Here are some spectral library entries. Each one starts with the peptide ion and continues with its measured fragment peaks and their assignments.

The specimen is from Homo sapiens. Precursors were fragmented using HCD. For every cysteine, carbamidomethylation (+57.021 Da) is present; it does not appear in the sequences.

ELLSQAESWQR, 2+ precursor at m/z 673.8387
101.071 [22] [immonium Q]
102.055 [14] [a1]
110.072 [15]
120.081 [13]
129.102 [46]
130.087 [11]
136.076 [26]
145.097 [24]
147.112 [15]
159.092 [7] [immonium W]
173.092 [32]
173.129 [10] [int LS-CO]
175.119 [40] [y1]
197.129 [12]
201.124 [15] [int LS]
209.972 [7]
215.139 [68] [a2]
216.098 [13] [int SQ]
225.123 [15] [b2-H2O]
243.133 [58] [b2]
272.160 [16]
303.178 [11] [y2]
338.206 [7] [b3-H2O]
356.219 [8] [b3]
371.230 [8]
443.710 [8] [y7-H2O^2]
489.256 [10] [y3]
576.287 [36] [y4]
705.333 [35] [y5]
706.328 [9]
776.368 [67] [y6]
777.358 [14]
876.442 [23]
887.396 [10] [y7-NH3]
904.429 [29] [y7]
972.402 [8]
974.425 [8] [y8-NH3]
975.499 [12]
991.456 [100] [y8]
1104.544 [37] [y9]
Chance of being right: 0.99

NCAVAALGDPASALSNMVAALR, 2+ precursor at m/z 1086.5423
243.132 [7]
275.081 [30] [b2]
316.151 [9]
346.118 [45] [b3]
430.280 [9] [y4]
445.189 [29] [b4]
499.197 [9] [b5-NH3]
516.226 [13] [b5]
570.233 [15] [b6-NH3]
573.318 [14]
587.260 [19] [b6]
683.319 [8] [b7-NH3]
700.347 [9] [b7]
833.446 [8]
861.464 [10] [y8]
961.502 [11]
974.554 [7] [y9]
1045.589 [7] [y10]
1052.539 [8]
1053.539 [9]
1074.585 [8]
1075.596 [8]
1132.620 [8] [y11]
1145.626 [10]
1175.634 [14]
1292.634 [7]
1300.706 [100] [y13]
1304.679 [14]
1415.731 [18] [y14]
1433.715 [7]
1444.768 [12]
1467.742 [17]
1472.752 [61] [y15]
1513.809 [12]
1585.842 [29] [y16]
1590.767 [8]
1596.783 [10]
1656.878 [22] [y17]
1671.837 [9]
1727.901 [29] [y18]
Chance of being right: 0.90